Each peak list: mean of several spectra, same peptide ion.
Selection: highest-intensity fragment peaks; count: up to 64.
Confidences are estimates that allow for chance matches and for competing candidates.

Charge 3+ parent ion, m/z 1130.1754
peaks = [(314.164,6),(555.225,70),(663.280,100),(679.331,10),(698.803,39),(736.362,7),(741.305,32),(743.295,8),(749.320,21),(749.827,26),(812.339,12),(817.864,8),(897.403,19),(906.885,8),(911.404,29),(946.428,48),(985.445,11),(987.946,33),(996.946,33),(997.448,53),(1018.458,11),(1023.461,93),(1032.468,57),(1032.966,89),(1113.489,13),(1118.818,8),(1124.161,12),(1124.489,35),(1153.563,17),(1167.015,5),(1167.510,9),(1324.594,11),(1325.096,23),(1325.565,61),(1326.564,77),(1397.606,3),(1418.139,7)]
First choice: ELAAFFGQTSHETTGGWATAPDGPFAWGYC(cam)R 90%
Share of listed intensity explained: 92%
Bond coverage: 13 of 30
Residues whose order the peaks leave open: E1-A3, A4-F6, Q8-T13, T14-G16, W17-A18, P21-D22, P24-F25, G28-R31
Fragment ions: 555.225 y_4 | 741.305 y_5 | 812.339 y_6 | 1113.489 y_9 | 1325.565 y_11 | 663.280 y_11^2+ | 698.803 y_12^2+ | 749.320 y_13^2+ | 985.445 y_18^2+ | 314.164 b_3 | 679.331 b_6 | 736.362 b_7 | 817.864 b_16^2+ | 946.428 b_18^2+ | 996.946 b_19^2+ | 1032.468 b_20^2+ | 1167.015 b_23^2+ | 1324.594 b_26^2+ | 897.403 y_16-18^2+ | 987.946 b_19-18^2+ | 1023.461 b_20-18^2+ | 1124.161 prec-18^3+ | 1124.489 prec-17^3+ | 749.827 y_13^2+ iso1 | 997.448 b_19^2+ iso1 | 1032.966 b_20^2+ iso1 | 1167.510 b_23^2+ iso1 | 1325.096 b_26^2+ iso1 | 1326.564 y_11 iso1

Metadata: Sampled organism(s): Zea mays. Precursor fragmentation: CID.